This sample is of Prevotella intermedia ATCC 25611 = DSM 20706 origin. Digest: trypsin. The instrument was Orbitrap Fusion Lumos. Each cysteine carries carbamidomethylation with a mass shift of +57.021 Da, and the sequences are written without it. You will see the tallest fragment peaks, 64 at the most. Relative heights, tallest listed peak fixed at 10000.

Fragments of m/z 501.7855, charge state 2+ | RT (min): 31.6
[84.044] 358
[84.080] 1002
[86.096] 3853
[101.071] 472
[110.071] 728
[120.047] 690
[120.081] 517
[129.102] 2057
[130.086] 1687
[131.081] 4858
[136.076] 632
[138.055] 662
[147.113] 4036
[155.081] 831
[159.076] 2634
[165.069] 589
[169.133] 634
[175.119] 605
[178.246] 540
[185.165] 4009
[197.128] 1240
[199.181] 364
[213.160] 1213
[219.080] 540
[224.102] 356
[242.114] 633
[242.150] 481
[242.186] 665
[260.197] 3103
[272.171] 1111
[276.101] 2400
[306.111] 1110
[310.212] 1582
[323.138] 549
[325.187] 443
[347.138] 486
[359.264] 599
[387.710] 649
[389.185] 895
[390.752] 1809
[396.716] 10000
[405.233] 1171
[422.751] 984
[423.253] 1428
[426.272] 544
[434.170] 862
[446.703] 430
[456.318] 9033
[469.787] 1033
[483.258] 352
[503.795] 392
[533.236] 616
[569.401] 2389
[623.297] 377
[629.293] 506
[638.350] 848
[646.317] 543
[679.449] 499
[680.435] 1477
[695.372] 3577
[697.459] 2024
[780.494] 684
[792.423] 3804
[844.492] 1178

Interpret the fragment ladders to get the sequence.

The precursor at m/z 501.7855, charge 2+, has a neutral mass of 1001.556 Da.

Stepping through the y ions from the C-terminus, beginning from water plus a proton (19.018):
y1 147.113: +128.095 = K
y2 260.197: +113.084 = L/I
y3 359.264: +99.067 = V
y4 456.318: +97.054 = P
y5 569.401: +113.083 = L/I
y6 697.459: +128.058 = Q
y7 844.492: +147.033 = M(+15.99)
Mass difference, last y ion to MH+: 158.07 = a gap, perhaps A + S, or G + T

From a start of one proton (1.007), the b ions read from the N-terminal end:
b2 159.076: +158.069 = a gap, perhaps A + S, or G + T
b3 306.111: +147.035 = M(+15.99)
b4 434.170: +128.059 = Q

From these steps alone: [gap 158.069]M[Oxidation]QLPVLK. Each L may be isoleucine.

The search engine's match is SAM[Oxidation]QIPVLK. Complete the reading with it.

SA weighs 158.069, for the gap of 158.069.
Total: 1001.558 Da calculated, 1001.556 Da from the precursor.

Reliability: 0.99
Fragment matches: 456.318: y(4); 131.081: a(2); 147.113: y(1); 185.165: int(VL-CO); 86.096: imm. L/I; 260.197: y(2); 159.076: b(2); 276.101: int(M[Oxidation]Q); 569.401: y(5); 129.102: y(1)-H2O; 697.459: y(6); 390.752: y(7)-CH4SO²⁺; 130.086: y(1)-NH3; 310.212: int(IPV); 680.435: y(6)-NH3; 197.128: int(PV); 213.160: int(VL); 844.492: y(7); 306.111: b(3); 469.787: parent-CH4SO²⁺; 84.080: imm. K-NH3; 422.751: y(7)²⁺; 389.185: int(M[Oxidation]QI); 434.170: b(4); 780.494: y(7)-CH4SO; 242.186: y(2)-H2O; 169.133: int(PV-CO); 242.114: b(3)-CH4SO; 359.264: y(3); 219.080: int(AM[Oxidation]); 347.138: int(AM[Oxidation]Q); 242.150: int(QI); 101.071: imm. Q; 84.044: imm. Q-NH3; 483.258: b(5)-CH4SO